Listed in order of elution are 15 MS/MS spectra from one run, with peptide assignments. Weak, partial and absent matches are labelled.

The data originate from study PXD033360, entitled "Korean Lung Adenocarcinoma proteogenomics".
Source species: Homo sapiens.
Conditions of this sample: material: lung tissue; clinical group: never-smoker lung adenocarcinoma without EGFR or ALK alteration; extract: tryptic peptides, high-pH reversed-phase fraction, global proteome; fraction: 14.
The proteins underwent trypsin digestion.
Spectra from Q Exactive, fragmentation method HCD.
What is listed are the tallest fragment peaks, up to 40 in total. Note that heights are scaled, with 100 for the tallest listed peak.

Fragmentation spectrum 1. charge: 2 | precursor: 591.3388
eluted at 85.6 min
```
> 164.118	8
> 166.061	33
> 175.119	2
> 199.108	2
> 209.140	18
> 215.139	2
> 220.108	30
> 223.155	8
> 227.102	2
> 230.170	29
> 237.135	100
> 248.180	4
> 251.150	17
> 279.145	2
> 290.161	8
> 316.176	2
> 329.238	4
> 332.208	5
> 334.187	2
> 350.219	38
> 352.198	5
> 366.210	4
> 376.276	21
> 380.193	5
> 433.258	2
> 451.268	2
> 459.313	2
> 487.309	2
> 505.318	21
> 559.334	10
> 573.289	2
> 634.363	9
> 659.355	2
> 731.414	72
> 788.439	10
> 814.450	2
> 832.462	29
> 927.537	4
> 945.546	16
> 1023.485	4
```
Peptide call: VHLTPEEK(+229.16)
Match confidence: near certain
Next best: n/a
Explained peaks:
m/z 237.14: b2
m/z 731.41: y4
m/z 350.22: b3
m/z 230.17: intact tag
m/z 832.46: y5
m/z 505.32: y2
m/z 376.28: y1
m/z 209.14: a2
m/z 251.15: internal HL
m/z 945.55: y6
m/z 634.36: y3
m/z 223.16: internal HL-CO
m/z 332.21: b3-H2O
m/z 352.20: internal HLT
m/z 927.54: y6-H2O
m/z 366.21: y4^2
m/z 227.10: internal PE
m/z 451.27: b4
m/z 487.31: y2-H2O
m/z 215.14: internal LT
m/z 433.26: b4-H2O
m/z 814.45: y5-H2O
m/z 199.11: internal TP
m/z 334.19: internal HLT-H2O
m/z 659.36: b6-H2O

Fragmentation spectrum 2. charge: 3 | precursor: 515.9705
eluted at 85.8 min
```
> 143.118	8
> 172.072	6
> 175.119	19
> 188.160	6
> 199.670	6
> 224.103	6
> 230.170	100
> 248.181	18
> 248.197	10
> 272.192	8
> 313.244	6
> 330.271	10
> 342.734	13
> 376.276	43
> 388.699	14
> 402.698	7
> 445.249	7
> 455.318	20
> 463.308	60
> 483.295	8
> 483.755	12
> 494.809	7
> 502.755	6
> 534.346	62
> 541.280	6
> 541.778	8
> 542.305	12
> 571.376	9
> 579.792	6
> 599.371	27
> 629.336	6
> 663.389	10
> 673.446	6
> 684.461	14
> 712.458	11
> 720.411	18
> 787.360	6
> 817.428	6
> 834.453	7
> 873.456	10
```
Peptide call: K(+229.16)PSGLNGEASK(+229.16)
Match confidence: very likely
Next best: n/a
Explained peaks:
m/z 230.17: intact tag
m/z 534.35: y3
m/z 463.31: y2
m/z 376.28: y1
m/z 599.37: b4
m/z 455.32: b2
m/z 720.41: y5
m/z 684.46: a5
m/z 542.31: b9^2
m/z 712.46: b5
m/z 663.39: y4
m/z 330.27: a1
m/z 571.38: a4
m/z 834.45: y6
m/z 172.07: internal NG
m/z 817.43: y6-NH3

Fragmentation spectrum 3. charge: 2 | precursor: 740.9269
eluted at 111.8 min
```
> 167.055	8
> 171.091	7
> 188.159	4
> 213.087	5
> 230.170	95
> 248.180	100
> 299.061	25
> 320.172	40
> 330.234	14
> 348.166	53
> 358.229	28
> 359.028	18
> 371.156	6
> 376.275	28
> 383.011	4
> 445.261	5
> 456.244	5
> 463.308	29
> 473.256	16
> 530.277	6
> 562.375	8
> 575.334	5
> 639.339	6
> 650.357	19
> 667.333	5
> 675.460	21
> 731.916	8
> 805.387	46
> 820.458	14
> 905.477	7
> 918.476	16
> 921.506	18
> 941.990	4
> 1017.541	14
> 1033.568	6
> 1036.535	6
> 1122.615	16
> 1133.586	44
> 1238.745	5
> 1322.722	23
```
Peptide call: (+229.16)-QSSASDLVSK(+229.16) with an M+1 precursor
Match confidence: near certain
Next best: n/a
Explained peaks:
m/z 230.17: intact tag
m/z 805.39: b6
m/z 463.31: y2
m/z 358.23: b1
m/z 376.28: y1
m/z 675.46: y4
m/z 918.48: b7
m/z 1122.62: y9
m/z 330.23: a1
m/z 1017.54: b8
m/z 562.38: y3
m/z 731.92: p-NH3^2
m/z 445.26: b2

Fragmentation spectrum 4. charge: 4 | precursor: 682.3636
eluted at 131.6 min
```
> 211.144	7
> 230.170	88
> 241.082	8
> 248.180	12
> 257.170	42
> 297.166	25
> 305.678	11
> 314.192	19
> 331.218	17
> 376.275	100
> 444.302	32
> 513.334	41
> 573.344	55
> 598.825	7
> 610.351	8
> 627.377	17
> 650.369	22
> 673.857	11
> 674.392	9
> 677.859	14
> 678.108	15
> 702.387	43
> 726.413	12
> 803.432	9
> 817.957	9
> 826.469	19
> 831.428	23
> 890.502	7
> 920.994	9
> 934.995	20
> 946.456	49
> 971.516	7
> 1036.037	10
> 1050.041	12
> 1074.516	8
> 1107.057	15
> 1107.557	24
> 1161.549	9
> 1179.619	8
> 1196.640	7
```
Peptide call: (+229.16)-TLEEEDQSIVRPLETENHK(+229.16) with an M+1 precursor
Match confidence: near certain
Next best: n/a
Explained peaks:
m/z 376.28: y1
m/z 230.17: intact tag
m/z 573.34: b3
m/z 946.46: b6
m/z 702.39: b4
m/z 257.17: y2^2
m/z 513.33: y2
m/z 444.30: b2
m/z 1107.56: b17^2+i
m/z 831.43: b5
m/z 935.00: b14^2
m/z 826.47: y12^2
m/z 314.19: y3^2
m/z 331.22: b1
m/z 627.38: y3
m/z 678.11: p-NH3^4+i
m/z 1107.06: b17^2
m/z 677.86: p-NH3^4
m/z 1050.04: b16^2
m/z 726.41: y10^2
m/z 305.68: y3-NH3^2
m/z 803.43: a5
m/z 1161.55: b8
m/z 817.96: y12-NH3^2
m/z 674.39: a4
m/z 1074.52: b7
m/z 1179.62: y8-NH3
m/z 610.35: y3-NH3
m/z 890.50: y13^2
m/z 1196.64: y8
m/z 211.14: internal PL
m/z 598.83: y8^2

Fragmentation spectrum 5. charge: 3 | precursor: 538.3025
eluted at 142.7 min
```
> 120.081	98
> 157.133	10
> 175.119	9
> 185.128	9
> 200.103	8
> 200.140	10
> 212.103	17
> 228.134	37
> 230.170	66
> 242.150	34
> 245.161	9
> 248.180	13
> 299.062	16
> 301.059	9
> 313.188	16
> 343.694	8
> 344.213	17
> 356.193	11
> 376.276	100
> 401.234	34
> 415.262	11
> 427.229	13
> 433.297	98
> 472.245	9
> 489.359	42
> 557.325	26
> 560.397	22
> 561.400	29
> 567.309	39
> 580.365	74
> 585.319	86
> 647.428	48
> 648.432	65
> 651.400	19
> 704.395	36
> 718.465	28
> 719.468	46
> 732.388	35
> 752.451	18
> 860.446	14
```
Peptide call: (+229.16)-NGPSFQTAFGK(+229.16) with an M+1 precursor
Match confidence: near certain
Next best: n/a
Explained peaks:
m/z 376.28: y1
m/z 433.30: y2
m/z 120.08: F immonium
m/z 585.32: b4
m/z 580.37: y3
m/z 230.17: intact tag
m/z 567.31: b4-H2O
m/z 704.40: a5
m/z 732.39: b5
m/z 401.23: b2
m/z 557.33: a4
m/z 651.40: y4
m/z 752.45: y5
m/z 344.21: b1
m/z 860.45: b6

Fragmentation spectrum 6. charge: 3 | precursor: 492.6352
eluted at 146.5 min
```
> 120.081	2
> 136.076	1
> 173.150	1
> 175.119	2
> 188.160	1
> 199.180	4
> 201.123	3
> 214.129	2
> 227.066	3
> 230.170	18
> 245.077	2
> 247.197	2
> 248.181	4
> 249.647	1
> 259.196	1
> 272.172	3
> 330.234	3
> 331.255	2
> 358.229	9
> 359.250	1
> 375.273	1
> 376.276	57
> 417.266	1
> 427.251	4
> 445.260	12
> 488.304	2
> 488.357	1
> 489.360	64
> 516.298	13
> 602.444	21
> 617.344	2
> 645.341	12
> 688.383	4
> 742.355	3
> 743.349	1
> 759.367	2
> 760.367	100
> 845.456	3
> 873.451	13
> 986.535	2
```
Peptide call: (+229.16)-QSAEDILLK(+229.16) with an M+1 precursor
Match confidence: near certain
Next best: n/a
Explained peaks:
m/z 760.37: b5
m/z 489.36: y2
m/z 376.28: y1
m/z 602.44: y3
m/z 230.17: intact tag
m/z 516.30: b3
m/z 873.45: b6
m/z 645.34: b4
m/z 445.26: b2
m/z 358.23: b1
m/z 427.25: b2-H2O
m/z 845.46: a6
m/z 330.23: a1
m/z 227.07: internal ED-H2O
m/z 742.36: b5-H2O
m/z 245.08: internal ED
m/z 488.30: a3
m/z 617.34: a4
m/z 986.54: b7
m/z 417.27: a2
m/z 359.25: y1-NH3

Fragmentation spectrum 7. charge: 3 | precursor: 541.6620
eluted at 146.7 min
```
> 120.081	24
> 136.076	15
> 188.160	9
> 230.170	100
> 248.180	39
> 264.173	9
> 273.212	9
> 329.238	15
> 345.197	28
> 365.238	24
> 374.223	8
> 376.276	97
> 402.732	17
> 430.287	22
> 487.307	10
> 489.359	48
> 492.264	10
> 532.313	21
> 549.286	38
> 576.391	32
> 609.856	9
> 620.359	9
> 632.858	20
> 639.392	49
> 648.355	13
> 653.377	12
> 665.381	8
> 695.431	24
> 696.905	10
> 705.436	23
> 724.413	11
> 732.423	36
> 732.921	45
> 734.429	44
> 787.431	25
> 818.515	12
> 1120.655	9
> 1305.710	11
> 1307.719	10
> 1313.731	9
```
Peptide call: (+229.16)-DFGVRLESLK(+229.16) with an M+1 precursor
Match confidence: near certain
Next best: n/a
Explained peaks:
m/z 230.17: intact tag
m/z 376.28: y1
m/z 639.39: y9^2
m/z 489.36: y2
m/z 549.29: b3
m/z 576.39: y3
m/z 345.20: b1
m/z 787.43: b5-NH3
m/z 120.08: F immonium
m/z 705.44: y4
m/z 402.73: b5^2
m/z 648.36: b4
m/z 818.52: y5
m/z 492.26: b2
m/z 620.36: a4

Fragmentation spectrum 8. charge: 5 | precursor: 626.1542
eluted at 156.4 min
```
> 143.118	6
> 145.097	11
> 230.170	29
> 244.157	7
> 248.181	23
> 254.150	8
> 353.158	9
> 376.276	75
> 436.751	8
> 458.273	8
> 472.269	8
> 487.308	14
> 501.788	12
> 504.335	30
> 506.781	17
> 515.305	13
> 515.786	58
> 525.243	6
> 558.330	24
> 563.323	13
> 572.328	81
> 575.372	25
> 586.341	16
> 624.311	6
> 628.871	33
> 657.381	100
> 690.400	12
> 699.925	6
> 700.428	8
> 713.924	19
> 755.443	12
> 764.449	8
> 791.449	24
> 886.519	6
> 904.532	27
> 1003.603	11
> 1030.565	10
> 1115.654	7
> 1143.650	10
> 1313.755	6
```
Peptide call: (+229.16)-RQFPNASLIGLTATATNHVLTDAQK(+229.16) with an M+1 precursor
Match confidence: very likely
Next best: (+229.16)-RQFPNASLIGLTATATN(+0.98)HVLTDAQK(+229.16) - long shot
A deamidated peptide is hard to tell from a heavier isotope of the unmodified one.
Explained peaks for the first candidate:
m/z 657.38: b10^2
m/z 572.33: b8^2
m/z 376.28: y1
m/z 515.79: b7^2
m/z 628.87: b9^2
m/z 504.34: y2
m/z 230.17: intact tag
m/z 904.53: y6
m/z 575.37: y3
m/z 791.45: y5
m/z 713.92: b11^2
m/z 506.78: b7-H2O^2
m/z 487.31: y2-NH3
m/z 563.32: b8-H2O^2
m/z 755.44: b12-H2O^2
m/z 690.40: y4
m/z 1003.60: y7
m/z 1143.65: b8
m/z 1030.57: b7
m/z 353.16: internal TNH
m/z 472.27: b6^2
m/z 764.45: b12^2
m/z 436.75: b5^2
m/z 244.16: y2-NH3^2
m/z 1115.65: a8
m/z 886.52: y6-H2O
m/z 1313.76: b10

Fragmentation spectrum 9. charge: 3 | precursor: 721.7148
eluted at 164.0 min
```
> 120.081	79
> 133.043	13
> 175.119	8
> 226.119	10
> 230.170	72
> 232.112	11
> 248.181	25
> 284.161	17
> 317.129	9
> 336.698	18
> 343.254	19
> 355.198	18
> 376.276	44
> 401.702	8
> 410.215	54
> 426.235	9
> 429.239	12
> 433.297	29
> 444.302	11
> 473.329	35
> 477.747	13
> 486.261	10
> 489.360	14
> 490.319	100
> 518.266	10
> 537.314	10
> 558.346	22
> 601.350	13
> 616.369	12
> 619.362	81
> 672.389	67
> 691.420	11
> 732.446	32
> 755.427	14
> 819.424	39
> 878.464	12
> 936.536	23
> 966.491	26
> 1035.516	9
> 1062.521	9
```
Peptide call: (+229.16)-ITNNM(+15.99)FC(+57.02)VGFLEGGK(+229.16) with an M+2 precursor
Match confidence: near certain
Next best: n/a
Explained peaks:
m/z 490.32: y3
m/z 619.36: y4
m/z 120.08: F immonium
m/z 230.17: intact tag
m/z 672.39: b4
m/z 376.28: y1
m/z 819.42: b5
m/z 732.45: y5
m/z 433.30: y2
m/z 966.49: b6
m/z 936.54: y7
m/z 558.35: b3
m/z 343.25: b1
m/z 755.43: b5-CH4SO
m/z 133.04: C(cam) immonium
m/z 601.35: y4-H2O
m/z 444.30: b2
m/z 317.13: internal C(+57.02)VG
m/z 1062.52: b7-CH4SO

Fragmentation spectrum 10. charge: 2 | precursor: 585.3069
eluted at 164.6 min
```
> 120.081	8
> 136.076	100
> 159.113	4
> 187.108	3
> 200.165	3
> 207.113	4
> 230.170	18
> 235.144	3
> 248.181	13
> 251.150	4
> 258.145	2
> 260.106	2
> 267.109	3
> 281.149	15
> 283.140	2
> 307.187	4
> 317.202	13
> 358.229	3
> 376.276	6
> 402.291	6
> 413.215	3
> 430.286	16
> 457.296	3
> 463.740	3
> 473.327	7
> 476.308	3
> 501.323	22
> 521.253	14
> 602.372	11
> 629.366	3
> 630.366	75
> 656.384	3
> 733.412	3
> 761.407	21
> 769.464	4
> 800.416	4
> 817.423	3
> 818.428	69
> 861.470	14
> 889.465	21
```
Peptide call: (+229.16)-SIAEMGAYV
Match confidence: near certain
Next best: n/a
Explained peaks:
m/z 136.08: Y immonium
m/z 630.37: b4
m/z 818.43: b6
m/z 501.32: b3
m/z 761.41: b5
m/z 889.47: b7
m/z 230.17: intact tag
m/z 430.29: b2
m/z 281.15: y2
m/z 861.47: a7
m/z 317.20: b1
m/z 602.37: a4
m/z 473.33: a3
m/z 402.29: a2
m/z 800.42: b6-H2O
m/z 733.41: a5
m/z 260.11: internal MGA

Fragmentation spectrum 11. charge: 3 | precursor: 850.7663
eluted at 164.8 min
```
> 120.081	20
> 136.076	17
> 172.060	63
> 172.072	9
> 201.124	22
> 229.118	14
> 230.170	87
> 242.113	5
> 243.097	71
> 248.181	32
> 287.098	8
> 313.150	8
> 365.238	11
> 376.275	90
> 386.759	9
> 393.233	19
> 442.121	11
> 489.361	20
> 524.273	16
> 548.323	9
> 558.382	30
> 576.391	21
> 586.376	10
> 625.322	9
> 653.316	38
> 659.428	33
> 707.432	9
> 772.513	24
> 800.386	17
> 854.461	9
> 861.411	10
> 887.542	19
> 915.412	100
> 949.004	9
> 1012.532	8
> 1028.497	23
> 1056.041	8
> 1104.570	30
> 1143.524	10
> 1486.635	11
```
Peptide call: (+229.16)-YMEFDLN(+0.98)GNGDIDIM(+15.99)SLK(+229.16)
Match confidence: likely
Next best: (+229.16)-YMEFDLNGN(+0.98)GDIDIM(+15.99)SLK(+229.16) - long shot
Explained peaks for the first candidate:
m/z 915.41: b5
m/z 376.28: y1
m/z 230.17: intact tag
m/z 653.32: b3
m/z 659.43: y4-CH4SO
m/z 558.38: y3-H2O
m/z 772.51: y5-CH4SO
m/z 1028.50: b6
m/z 201.12: internal SL
m/z 576.39: y3
m/z 489.36: y2
m/z 120.08: F immonium
m/z 887.54: y6-CH4SO
m/z 393.23: b1
m/z 800.39: b4
m/z 136.08: Y immonium
m/z 524.27: b2
m/z 229.12: internal DL
m/z 365.24: a1
m/z 1486.64: b11
m/z 1143.52: b7
m/z 172.07: internal GN
m/z 625.32: a3
m/z 287.10: internal N(+0.98)GN

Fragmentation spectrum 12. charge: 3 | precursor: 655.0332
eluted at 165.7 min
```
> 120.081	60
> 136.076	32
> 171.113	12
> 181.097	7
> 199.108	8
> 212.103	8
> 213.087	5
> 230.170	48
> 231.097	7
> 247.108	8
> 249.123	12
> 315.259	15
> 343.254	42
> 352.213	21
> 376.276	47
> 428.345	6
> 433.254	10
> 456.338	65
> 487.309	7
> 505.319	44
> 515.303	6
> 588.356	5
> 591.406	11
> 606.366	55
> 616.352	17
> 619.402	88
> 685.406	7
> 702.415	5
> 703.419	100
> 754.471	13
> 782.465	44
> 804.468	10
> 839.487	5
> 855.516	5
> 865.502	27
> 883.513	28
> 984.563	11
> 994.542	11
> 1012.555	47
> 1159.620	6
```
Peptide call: (+229.16)-LLYYTEFTPTEK(+229.16)
Match confidence: near certain
Next best: n/a
Explained peaks:
m/z 703.42: y4
m/z 619.40: b3
m/z 456.34: b2
m/z 120.08: F immonium
m/z 606.37: y3
m/z 230.17: intact tag
m/z 1012.56: b6
m/z 376.28: y1
m/z 782.47: b4
m/z 505.32: y2
m/z 343.25: b1
m/z 136.08: Y immonium
m/z 883.51: b5
m/z 865.50: b5-H2O
m/z 352.21: y4^2
m/z 315.26: a1
m/z 754.47: a4
m/z 249.12: internal FT
m/z 171.11: internal TP-CO
m/z 591.41: a3
m/z 994.54: b6-H2O
m/z 984.56: a6
m/z 804.47: y5
m/z 199.11: internal TP
m/z 231.10: internal TE
m/z 685.41: y4-H2O
m/z 487.31: y2-H2O
m/z 181.10: internal TP-H2O
m/z 1159.62: b7
m/z 428.35: a2
m/z 588.36: y3-H2O
m/z 213.09: internal TE-H2O
m/z 855.52: a5

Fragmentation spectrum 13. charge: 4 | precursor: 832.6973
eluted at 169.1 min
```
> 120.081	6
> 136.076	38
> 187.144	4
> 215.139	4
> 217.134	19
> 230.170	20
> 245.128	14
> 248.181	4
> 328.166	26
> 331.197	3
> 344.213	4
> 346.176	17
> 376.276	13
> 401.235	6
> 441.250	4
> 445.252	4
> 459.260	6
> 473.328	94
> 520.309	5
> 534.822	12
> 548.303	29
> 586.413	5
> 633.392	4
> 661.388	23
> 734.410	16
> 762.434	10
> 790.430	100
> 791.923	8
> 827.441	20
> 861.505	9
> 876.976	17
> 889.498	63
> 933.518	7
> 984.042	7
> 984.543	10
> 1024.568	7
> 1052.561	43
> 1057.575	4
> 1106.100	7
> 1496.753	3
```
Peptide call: (+229.16)-NGFLEVYPFTLVADVNADRNM(+15.99)EIPK(+229.16) with an M+1 precursor
Match confidence: likely
Next best: (+229.16)-NGFLEVYP(+15.99)FTLVADVNADRNMEIPK(+229.16) with an M+1 precursor - long shot
The peaks do not settle the modification site.
Explained peaks for the first candidate:
m/z 790.43: b5
m/z 473.33: y2
m/z 889.50: b6
m/z 1052.56: b7
m/z 136.08: Y immonium
m/z 548.30: b3
m/z 328.17: internal PFT-H2O
m/z 661.39: b4
m/z 230.17: intact tag
m/z 217.13: internal PF-CO
m/z 346.18: internal PFT
m/z 245.13: internal PF
m/z 376.28: y1
m/z 762.43: a5
m/z 861.51: a6
m/z 1024.57: a7
m/z 120.08: F immonium
m/z 401.24: b2
m/z 459.26: internal PFTL
m/z 586.41: y3
m/z 520.31: a3
m/z 215.14: internal TL
m/z 187.14: internal TL-CO
m/z 344.21: b1
m/z 633.39: a4

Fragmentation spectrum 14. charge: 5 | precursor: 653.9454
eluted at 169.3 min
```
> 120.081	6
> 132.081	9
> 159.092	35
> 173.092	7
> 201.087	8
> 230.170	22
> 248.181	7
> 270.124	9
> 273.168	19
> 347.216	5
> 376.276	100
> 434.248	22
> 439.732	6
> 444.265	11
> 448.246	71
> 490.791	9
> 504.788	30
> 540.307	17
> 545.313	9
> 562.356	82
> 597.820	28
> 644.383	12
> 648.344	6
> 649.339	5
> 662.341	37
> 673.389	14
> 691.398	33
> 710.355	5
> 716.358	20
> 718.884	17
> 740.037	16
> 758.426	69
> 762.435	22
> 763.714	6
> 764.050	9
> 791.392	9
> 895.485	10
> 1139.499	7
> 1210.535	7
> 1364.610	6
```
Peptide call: (+229.16)-VDTVNHLADELINSGHSDAATIAEWK(+229.16) with an M+1 precursor
Match confidence: near certain
Next best: n/a
Explained peaks:
m/z 376.28: y1
m/z 562.36: y2
m/z 448.25: b6^2
m/z 758.43: b5
m/z 662.34: b10^2
m/z 159.09: W immonium
m/z 691.40: y3
m/z 504.79: b7^2
m/z 597.82: b9^2
m/z 230.17: intact tag
m/z 762.44: y4
m/z 716.36: b18^3
m/z 273.17: y2-NH3^2
m/z 718.88: b11^2
m/z 540.31: b8^2
m/z 740.04: b19^3
m/z 673.39: y3-H2O
m/z 644.38: b4
m/z 444.27: b2
m/z 895.49: b6
m/z 764.05: b20^3+i
m/z 545.31: b3
m/z 201.09: internal AE
m/z 173.09: internal AT
m/z 439.73: b6-NH3^2
m/z 763.71: b20^3

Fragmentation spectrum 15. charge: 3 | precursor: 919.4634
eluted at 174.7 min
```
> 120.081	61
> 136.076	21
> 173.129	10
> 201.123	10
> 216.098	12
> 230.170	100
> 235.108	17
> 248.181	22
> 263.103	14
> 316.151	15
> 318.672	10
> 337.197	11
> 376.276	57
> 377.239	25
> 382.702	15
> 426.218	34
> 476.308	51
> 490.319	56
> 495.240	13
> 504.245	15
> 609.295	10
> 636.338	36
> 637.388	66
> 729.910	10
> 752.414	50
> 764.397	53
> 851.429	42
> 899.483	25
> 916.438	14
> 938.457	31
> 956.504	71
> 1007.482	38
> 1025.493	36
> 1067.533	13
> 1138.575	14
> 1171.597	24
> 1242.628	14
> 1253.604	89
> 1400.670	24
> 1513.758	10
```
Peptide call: (+229.16)-FVC(+57.02)QSSSIDFLASQGFDFNK(+229.16) with an M+1 precursor
Match confidence: near certain
Next best: n/a
Explained peaks:
m/z 230.17: intact tag
m/z 1253.60: b9
m/z 956.50: y6
m/z 637.39: y3
m/z 120.08: F immonium
m/z 376.28: y1
m/z 490.32: y2
m/z 764.40: b4
m/z 476.31: b2
m/z 752.41: y4
m/z 851.43: b5
m/z 1007.48: b7-H2O
m/z 1025.49: b7
m/z 636.34: b3
m/z 938.46: b6
m/z 377.24: b1
m/z 899.48: y5
m/z 1400.67: b10
m/z 1171.60: y8
m/z 235.11: internal DF-CO
m/z 316.15: internal SID
m/z 1242.63: y9
m/z 263.10: internal DF
m/z 1138.58: b8
m/z 1067.53: y7-NH3
m/z 216.10: internal QS
m/z 201.12: internal SI
m/z 1513.76: b11
m/z 173.13: internal SI-CO